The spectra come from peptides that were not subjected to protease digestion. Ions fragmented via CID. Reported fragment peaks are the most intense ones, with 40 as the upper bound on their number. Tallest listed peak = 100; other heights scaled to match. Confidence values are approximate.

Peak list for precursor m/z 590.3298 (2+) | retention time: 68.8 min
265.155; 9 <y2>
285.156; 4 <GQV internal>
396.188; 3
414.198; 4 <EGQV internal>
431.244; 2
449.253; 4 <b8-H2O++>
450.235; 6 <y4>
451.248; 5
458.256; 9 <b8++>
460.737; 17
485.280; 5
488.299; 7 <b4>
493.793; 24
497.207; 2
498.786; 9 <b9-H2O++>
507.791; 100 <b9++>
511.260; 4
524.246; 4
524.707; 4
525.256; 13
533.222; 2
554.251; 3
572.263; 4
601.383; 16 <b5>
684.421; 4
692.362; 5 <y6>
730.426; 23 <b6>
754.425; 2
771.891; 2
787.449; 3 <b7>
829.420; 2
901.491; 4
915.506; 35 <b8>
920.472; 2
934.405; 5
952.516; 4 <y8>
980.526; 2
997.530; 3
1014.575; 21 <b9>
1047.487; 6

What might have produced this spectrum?
ARFLLEGQVF, secure

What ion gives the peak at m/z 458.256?
Peak m/z 458.256 -> b8++: the first 8 residues (ARFLLEGQ), charge 2+.

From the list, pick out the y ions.
y2, y4, y6 and y8.

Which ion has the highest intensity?
Identity of m/z 507.791: b9++ - the first 9 residues (ARFLLEGQV), charge 2+.